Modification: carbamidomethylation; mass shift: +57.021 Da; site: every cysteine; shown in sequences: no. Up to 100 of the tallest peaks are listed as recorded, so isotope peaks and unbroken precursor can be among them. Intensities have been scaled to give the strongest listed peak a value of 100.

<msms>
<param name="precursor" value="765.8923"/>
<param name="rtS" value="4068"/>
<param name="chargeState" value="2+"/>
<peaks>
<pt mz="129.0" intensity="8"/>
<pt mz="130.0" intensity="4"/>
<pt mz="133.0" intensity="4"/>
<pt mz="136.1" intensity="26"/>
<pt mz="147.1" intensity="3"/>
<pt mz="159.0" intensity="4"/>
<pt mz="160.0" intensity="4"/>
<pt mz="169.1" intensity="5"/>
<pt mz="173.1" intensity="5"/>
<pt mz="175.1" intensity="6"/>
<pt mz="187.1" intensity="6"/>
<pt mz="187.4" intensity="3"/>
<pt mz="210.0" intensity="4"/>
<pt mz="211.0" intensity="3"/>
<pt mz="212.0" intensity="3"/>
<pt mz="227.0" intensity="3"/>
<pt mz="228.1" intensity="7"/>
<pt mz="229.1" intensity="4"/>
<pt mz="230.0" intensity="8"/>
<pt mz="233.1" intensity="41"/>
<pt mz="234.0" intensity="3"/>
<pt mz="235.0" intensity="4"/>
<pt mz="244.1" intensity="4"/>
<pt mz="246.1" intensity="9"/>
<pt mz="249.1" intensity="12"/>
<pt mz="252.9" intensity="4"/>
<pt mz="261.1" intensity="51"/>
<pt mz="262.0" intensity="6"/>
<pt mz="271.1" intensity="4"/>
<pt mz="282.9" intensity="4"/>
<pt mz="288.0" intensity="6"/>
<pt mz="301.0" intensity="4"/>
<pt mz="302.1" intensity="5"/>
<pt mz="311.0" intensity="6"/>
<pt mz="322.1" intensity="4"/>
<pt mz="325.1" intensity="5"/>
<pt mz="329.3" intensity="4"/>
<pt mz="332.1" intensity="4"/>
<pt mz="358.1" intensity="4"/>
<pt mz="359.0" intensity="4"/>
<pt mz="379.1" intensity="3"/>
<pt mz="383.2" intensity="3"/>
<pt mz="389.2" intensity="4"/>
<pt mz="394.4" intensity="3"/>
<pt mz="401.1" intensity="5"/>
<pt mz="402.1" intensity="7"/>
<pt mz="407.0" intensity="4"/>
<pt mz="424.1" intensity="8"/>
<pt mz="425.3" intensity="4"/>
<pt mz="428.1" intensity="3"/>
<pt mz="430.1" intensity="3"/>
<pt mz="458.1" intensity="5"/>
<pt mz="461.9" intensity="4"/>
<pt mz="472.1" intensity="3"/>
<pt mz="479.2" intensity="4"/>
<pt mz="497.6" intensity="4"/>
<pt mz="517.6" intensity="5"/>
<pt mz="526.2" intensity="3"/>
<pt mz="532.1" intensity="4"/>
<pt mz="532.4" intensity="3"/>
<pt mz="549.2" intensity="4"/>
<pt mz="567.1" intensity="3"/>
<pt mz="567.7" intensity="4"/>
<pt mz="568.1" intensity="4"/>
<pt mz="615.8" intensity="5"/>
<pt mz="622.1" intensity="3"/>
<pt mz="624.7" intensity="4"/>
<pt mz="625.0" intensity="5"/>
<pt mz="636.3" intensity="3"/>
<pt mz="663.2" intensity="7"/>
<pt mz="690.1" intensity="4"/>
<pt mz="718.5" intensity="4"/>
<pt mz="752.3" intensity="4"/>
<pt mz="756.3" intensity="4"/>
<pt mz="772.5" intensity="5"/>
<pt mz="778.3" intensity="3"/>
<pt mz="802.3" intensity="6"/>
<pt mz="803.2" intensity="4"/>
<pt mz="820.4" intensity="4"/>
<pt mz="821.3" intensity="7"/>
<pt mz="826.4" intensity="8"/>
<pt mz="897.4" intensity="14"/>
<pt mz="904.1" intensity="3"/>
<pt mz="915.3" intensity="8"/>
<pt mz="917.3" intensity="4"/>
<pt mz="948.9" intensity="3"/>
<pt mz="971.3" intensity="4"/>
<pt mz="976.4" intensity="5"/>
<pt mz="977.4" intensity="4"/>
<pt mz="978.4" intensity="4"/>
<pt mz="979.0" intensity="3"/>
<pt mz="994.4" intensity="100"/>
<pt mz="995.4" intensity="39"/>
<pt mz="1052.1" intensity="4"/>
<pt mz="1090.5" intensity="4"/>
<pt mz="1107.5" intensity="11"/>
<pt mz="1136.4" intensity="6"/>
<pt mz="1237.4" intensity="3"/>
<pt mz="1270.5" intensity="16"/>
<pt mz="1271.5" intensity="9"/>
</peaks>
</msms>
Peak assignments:
175.1 → y1 +R
389.2 → y3 +TL
549.2 → y4 +C
826.4 → y6 +YN
897.4 → y7 +A
994.4 → y8 +P
1107.5 → y9 +L
1270.5 → y10 +Y
261.1 → b2 +IF
424.1 → b3 +Y
271.1 → y2-NH3
976.4 → y8-H2O
1090.5 → y9-NH3
233.1 → a2
136.1 → Y immonium
995.4 → y8 isotope
1271.5 → y10 isotope
Best match: IFYLPAYNCTLR
Probability correct: 0.99
Calculated mass: 1529.7701 Da | Cleavages seen: 8 of 11 | Precursor neutral mass: 1529.770 Da | Stretches of unproven order: I1-F2, Y7-N8, T10-L11

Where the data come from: Enzymatic digestion was performed using trypsin. MS/MS fragmentation: HCD. Low-resolution MS/MS; allow 0.5 m/z on fragment masses.